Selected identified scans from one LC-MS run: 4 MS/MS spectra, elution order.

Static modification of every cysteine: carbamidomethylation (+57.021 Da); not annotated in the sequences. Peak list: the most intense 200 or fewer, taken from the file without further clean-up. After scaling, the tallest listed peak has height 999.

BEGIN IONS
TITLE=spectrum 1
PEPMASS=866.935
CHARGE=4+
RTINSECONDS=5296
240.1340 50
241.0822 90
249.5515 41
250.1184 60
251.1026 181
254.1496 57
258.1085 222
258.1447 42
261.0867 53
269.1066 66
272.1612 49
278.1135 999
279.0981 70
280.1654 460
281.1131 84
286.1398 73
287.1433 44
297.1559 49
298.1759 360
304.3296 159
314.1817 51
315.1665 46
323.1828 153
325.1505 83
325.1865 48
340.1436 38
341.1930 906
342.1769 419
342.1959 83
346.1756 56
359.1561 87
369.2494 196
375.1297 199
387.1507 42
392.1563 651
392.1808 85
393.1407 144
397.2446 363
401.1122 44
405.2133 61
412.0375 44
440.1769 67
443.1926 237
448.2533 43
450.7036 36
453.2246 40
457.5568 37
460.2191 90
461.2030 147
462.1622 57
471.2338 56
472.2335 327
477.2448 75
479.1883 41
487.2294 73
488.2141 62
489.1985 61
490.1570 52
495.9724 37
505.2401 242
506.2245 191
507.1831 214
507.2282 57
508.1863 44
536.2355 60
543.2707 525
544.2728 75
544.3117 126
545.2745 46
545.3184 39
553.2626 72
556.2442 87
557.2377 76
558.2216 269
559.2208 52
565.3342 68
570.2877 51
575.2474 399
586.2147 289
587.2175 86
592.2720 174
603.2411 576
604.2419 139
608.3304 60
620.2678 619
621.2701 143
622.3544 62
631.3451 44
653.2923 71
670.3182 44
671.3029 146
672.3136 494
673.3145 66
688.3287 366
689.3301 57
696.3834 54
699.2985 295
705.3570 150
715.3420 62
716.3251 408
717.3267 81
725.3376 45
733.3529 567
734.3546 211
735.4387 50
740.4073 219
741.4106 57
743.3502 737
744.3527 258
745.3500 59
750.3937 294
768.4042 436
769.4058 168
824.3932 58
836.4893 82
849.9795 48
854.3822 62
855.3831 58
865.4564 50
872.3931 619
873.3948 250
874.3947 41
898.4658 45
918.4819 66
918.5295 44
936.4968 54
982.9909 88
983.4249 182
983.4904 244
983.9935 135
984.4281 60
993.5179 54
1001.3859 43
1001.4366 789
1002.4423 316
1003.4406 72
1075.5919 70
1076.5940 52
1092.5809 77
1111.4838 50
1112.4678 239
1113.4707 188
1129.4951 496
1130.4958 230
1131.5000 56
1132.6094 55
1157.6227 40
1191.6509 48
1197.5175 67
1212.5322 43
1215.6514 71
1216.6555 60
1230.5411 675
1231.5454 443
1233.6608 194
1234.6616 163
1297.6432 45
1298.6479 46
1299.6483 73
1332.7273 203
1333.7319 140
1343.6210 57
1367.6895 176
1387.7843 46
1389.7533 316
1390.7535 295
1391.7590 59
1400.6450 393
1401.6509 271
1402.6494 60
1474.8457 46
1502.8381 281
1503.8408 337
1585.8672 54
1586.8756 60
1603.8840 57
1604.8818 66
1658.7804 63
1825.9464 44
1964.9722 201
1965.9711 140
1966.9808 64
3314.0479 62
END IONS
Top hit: LDYNNIPTVVFSHPPIGTVGLTQEEAEAMHGK, confident, 99%
Matched peaks: 240.1340 [int(GTV-H2O)], 250.1184 [int(YN-CO)], 251.1026 [int(DY-CO)], 254.1496 [int(IGT-H2O)], 258.1085 [int(QE)], 258.1447 [int(GTV)], 269.1066 [int(MH)], 272.1612 [int(IGT)], 278.1135 [int(YN)], 279.0981 [int(DY)], 280.1654 [int(PTV-H2O)], 298.1759 [int(PTV)], 315.1665 [int(GTVG)], 323.1828 [y3-H2O], 325.1865 [int(NIP)], 340.1436 [int(AMH)], 341.1930 [y3], 342.1769 [int(NNI)], 342.1959 [y3 13C], 359.1561 [int(TQE)], 387.1507 [int(QEE)], 392.1563 [int(YNN)], 392.1808 [b3], 393.1407 [int(DYN)], 397.2446 [int(PTVV)], 471.2338 [int(VFSH)], 472.2335 [y4], 488.2141 [b4-H2O], 489.1985 [b4-NH3], 505.2401 [int(YNNI)], 506.2245 [b4], 507.1831 [int(DYNN)], 507.2282 [b4 13C], 508.1863 [int(DYNN) 13C], 543.2707 [y5], 544.2728 [y5 13C], 544.3117 [int(PTVVF)], 545.2745 [y5 13C2], 545.3184 [int(PTVVF) 13C], 553.2626 [y16+++], 556.2442 [y10-H2O++], 565.3342 [int(PPIGTV)], 592.2720 [a5], 603.2411 [b5-NH3], 604.2419 [b5-NH3 13C], 620.2678 [b5], 621.2701 [b5 13C], 631.3451 [int(PTVVFS)], 672.3136 [y6], 673.3145 [y6 13C], 705.3570 [a6], 715.3420 [b6-H2O], 716.3251 [b6-NH3], 717.3267 [b6-NH3 13C], 725.3376 [y7-H2O], 733.3529 [b6], 734.3546 [b6 13C], 743.3502 [y7], 744.3527 [y7 13C], 745.3500 [y7 13C2], 854.3822 [y8-H2O], 855.3831 [y8-H2O 13C], 872.3931 [y8], 873.3948 [y8 13C], 874.3947 [y8 13C2], 982.9909 [y19++], 983.4249 [y9-H2O], 984.4281 [y9-H2O 13C], 1001.4366 [y9], 1002.4423 [y9 13C], 1003.4406 [y9 13C2], 1111.4838 [y10-H2O], 1112.4678 [y10-NH3], 1113.4707 [y10-NH3 13C], 1129.4951 [y10], 1130.4958 [y10 13C], 1131.5000 [y10 13C2], 1212.5322 [y11-H2O], 1230.5411 [y11], 1231.5454 [y11 13C], 1343.6210 [y12], 1400.6450 [y13], 1401.6509 [y13 13C], 1402.6494 [y13 13C2], 1964.9722 [y19], 1965.9711 [y19 13C], 1966.9808 [y19 13C2]

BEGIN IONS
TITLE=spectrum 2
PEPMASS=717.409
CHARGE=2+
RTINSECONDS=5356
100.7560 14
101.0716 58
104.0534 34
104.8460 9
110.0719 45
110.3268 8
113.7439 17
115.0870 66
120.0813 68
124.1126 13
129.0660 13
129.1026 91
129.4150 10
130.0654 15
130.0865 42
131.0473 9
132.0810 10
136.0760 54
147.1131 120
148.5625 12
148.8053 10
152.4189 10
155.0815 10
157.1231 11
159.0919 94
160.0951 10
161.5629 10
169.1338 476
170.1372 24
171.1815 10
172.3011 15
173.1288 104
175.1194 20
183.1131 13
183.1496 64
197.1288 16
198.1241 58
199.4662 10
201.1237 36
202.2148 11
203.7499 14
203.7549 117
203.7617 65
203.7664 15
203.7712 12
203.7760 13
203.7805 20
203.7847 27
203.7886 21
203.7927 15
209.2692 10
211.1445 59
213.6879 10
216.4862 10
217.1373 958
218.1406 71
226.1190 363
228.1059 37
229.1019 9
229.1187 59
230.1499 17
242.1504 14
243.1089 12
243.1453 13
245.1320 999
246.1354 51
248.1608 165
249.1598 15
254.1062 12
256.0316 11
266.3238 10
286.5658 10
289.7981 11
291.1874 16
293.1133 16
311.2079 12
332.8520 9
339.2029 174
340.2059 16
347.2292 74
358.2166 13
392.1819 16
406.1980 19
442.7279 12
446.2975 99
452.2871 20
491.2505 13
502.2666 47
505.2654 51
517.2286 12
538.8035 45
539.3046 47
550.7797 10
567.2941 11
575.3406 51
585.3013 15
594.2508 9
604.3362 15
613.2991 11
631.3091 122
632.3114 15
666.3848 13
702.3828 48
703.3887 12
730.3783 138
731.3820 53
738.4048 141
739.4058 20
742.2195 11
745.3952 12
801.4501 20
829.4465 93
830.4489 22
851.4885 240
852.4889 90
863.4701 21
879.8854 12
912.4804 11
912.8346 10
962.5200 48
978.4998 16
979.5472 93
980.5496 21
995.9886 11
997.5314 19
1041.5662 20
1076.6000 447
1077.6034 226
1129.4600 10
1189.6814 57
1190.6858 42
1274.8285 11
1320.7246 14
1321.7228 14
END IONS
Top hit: IMLPQLYEVVTK, confident, 99%
Matched peaks: 101.0716 [Imm-Q], 104.0534 [Imm-M], 129.1026 [y1-H2O], 130.0865 [y1-NH3], 136.0760 [Imm-Y], 147.1131 [y1], 173.1288 [int(VT-CO)], 183.1131 [int(VT-H2O)], 183.1496 [int(LP-CO)], 198.1241 [int(PQ-CO)], 201.1237 [int(VT)], 211.1445 [int(LP)], 217.1373 [a2], 218.1406 [a2 13C], 226.1190 [int(PQ)], 229.1187 [int(EV)], 230.1499 [y2-H2O], 242.1504 [int(QL)], 245.1320 [b2], 246.1354 [b2 13C], 248.1608 [y2], 293.1133 [int(YE)], 339.2029 [int(LPQ)], 340.2059 [int(LPQ) 13C], 347.2292 [y3], 358.2166 [b3], 392.1819 [int(YEV)], 406.1980 [int(LYE)], 446.2975 [y4], 452.2871 [int(LPQL)], 491.2505 [int(YEVV)], 502.2666 [int(PQLY)], 505.2654 [int(LYEV)], 538.8035 [y9++], 539.3046 [y9++ 13C], 575.3406 [y5], 631.3091 [int(PQLYE)], 632.3114 [int(PQLYE) 13C], 730.3783 [int(PQLYEV)], 731.3820 [int(PQLYEV) 13C], 738.4048 [y6], 739.4058 [y6 13C], 851.4885 [y7], 852.4889 [y7 13C], 962.5200 [y8-NH3], 979.5472 [y8], 980.5496 [y8 13C], 1076.6000 [y9], 1077.6034 [y9 13C], 1189.6814 [y10], 1190.6858 [y10 13C], 1320.7246 [y11], 1321.7228 [y11 13C]

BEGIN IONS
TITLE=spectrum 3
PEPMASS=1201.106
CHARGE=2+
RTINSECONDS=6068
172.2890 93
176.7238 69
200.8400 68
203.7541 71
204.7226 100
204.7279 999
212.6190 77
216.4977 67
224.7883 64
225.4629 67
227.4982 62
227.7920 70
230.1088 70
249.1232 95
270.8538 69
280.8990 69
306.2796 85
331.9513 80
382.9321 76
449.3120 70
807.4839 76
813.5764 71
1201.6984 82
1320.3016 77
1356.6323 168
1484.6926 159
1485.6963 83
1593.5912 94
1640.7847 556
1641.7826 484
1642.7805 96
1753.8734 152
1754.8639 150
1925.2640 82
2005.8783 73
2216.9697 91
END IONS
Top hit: TFANTLIGVQQQMLEFNQYR, probable, 90%
Matched peaks: 249.1232 [b2], 1356.6323 [y10], 1484.6926 [y11], 1485.6963 [y11 13C], 1640.7847 [y13], 1641.7826 [y13 13C], 1642.7805 [y13 13C2], 1753.8734 [y14], 1754.8639 [y14 13C]

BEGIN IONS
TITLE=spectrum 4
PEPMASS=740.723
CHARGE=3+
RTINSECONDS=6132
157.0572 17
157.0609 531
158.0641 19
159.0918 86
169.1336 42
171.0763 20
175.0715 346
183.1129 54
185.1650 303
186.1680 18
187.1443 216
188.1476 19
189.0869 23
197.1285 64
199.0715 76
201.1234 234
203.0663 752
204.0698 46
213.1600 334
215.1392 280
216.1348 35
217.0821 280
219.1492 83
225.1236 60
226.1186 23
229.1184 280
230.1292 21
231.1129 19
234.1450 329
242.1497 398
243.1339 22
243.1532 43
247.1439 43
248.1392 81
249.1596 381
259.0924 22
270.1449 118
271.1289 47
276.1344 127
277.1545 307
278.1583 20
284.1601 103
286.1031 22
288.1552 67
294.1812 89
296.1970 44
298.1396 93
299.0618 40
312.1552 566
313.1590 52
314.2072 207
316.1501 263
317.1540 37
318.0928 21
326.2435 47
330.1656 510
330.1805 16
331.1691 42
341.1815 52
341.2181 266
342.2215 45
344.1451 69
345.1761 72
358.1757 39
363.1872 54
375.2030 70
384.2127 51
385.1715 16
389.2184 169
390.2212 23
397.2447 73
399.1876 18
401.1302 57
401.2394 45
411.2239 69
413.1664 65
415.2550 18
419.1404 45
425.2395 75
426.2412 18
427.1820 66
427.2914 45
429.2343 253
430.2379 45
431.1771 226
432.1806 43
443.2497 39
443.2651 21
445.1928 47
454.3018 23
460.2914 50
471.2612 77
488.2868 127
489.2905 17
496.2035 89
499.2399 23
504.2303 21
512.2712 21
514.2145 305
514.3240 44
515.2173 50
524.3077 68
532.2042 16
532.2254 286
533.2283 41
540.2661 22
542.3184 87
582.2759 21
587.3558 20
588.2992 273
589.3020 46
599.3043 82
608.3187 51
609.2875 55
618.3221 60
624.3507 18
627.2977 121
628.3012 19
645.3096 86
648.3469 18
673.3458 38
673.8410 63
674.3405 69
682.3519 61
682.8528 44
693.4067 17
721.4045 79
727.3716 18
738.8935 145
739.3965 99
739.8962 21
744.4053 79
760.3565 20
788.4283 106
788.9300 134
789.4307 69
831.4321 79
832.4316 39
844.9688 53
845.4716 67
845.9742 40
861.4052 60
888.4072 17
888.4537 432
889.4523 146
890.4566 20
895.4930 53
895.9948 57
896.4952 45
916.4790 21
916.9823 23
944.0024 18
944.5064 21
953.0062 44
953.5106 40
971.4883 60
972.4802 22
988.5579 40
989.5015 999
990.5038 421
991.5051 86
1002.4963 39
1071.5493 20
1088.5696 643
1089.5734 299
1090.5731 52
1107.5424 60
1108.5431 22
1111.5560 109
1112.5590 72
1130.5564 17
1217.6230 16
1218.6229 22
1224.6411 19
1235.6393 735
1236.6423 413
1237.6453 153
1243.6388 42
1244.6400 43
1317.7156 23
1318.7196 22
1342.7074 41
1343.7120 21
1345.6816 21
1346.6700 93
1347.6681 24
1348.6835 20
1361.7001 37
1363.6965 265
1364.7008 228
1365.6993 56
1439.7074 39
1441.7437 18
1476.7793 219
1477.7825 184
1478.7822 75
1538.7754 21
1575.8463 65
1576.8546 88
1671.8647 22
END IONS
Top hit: SDIDTIVLQFVTGSRPQESK, confident, 99%
Matched peaks: 175.0715 [a2], 183.1129 [int(VT-H2O)], 185.1650 [int(IV-CO)], 186.1680 [int(IV-CO) 13C], 187.1443 [int(TI-CO)], 188.1476 [int(TI-CO) 13C], 189.0869 [int(DT-CO)], 197.1285 [int(TI-H2O)], 199.0715 [int(DT-H2O)], 201.1234 [int(VT)], 203.0663 [b2], 204.0698 [b2 13C], 213.1600 [int(IV)], 215.1392 [int(TI)], 216.1348 [y2-H2O], 217.0821 [int(DT)], 219.1492 [int(FV-CO)], 226.1186 [int(PQ)], 229.1184 [int(DI)], 234.1450 [y2], 242.1497 [int(LQ)], 243.1532 [int(LQ) 13C], 247.1439 [int(FV)], 248.1392 [int(QF-CO)], 276.1344 [int(QF)], 288.1552 [a3], 296.1970 [int(TIV-H2O)], 298.1396 [b3-H2O], 312.1552 [int(IDT-H2O)], 313.1590 [int(IDT-H2O) 13C], 314.2072 [int(TIV)], 316.1501 [b3], 317.1540 [b3 13C], 326.2435 [int(IVL)], 330.1656 [int(IDT)], 331.1691 [int(IDT) 13C], 341.2181 [int(VLQ)], 342.2215 [int(VLQ) 13C], 344.1451 [int(DID)], 345.1761 [y3-H2O], 363.1872 [y3], 375.2030 [int(QFV)], 389.2184 [int(LQF)], 390.2212 [int(LQF) 13C], 413.1664 [b4-H2O], 427.2914 [int(TIVL)], 429.2343 [int(DTIV)], 430.2379 [int(DTIV) 13C], 431.1771 [b4], 432.1806 [b4 13C], 443.2497 [int(IDTI)], 445.1928 [int(DIDT)], 454.3018 [int(IVLQ)], 488.2868 [int(VLQF)], 489.2905 [int(VLQF) 13C], 504.2303 [a5], 514.2145 [b5-H2O], 515.2173 [b5-H2O 13C], 532.2254 [b5], 533.2283 [b5 13C], 588.2992 [y5], 589.3020 [y5 13C], 618.3221 [y11++], 627.2977 [b6-H2O], 628.3012 [b6-H2O 13C], 645.3096 [b6], 673.3458 [y12-H2O++], 673.8410 [y12-NH3++], 674.3405 [y12-NH3++ 13C], 682.3519 [y12++], 682.8528 [y12++ 13C], 727.3716 [y6-NH3], 738.8935 [y13++], 739.3965 [y13++ 13C], 739.8962 [y13++ 13C2], 744.4053 [y6], 788.4283 [y14++], 788.9300 [y14++ 13C], 789.4307 [y14++ 13C2], 831.4321 [y7], 832.4316 [y7 13C], 844.9688 [y15++], 845.4716 [y15++ 13C], 845.9742 [y15++ 13C2], 888.4537 [y8], 889.4523 [y8 13C], 890.4566 [y8 13C2], 895.4930 [y16++], 895.9948 [y16++ 13C], 896.4952 [y16++ 13C2], 944.0024 [y17-H2O++], 944.5064 [y17-H2O++ 13C], 953.0062 [y17++], 953.5106 [y17++ 13C], 971.4883 [y9-H2O], 989.5015 [y9], 990.5038 [y9 13C], 991.5051 [y9 13C2], 1071.5493 [y10-NH3], 1088.5696 [y10], 1089.5734 [y10 13C], 1090.5731 [y10 13C2], 1217.6230 [y11-H2O], 1218.6229 [y11-H2O 13C], 1235.6393 [y11], 1236.6423 [y11 13C], 1237.6453 [y11 13C2], 1345.6816 [y12-H2O], 1346.6700 [y12-NH3], 1347.6681 [y12-NH3 13C], 1363.6965 [y12], 1364.7008 [y12 13C], 1365.6993 [y12 13C2], 1575.8463 [y14], 1576.8546 [y14 13C]

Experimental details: enzyme=trypsin. Instrument = Q Exactive.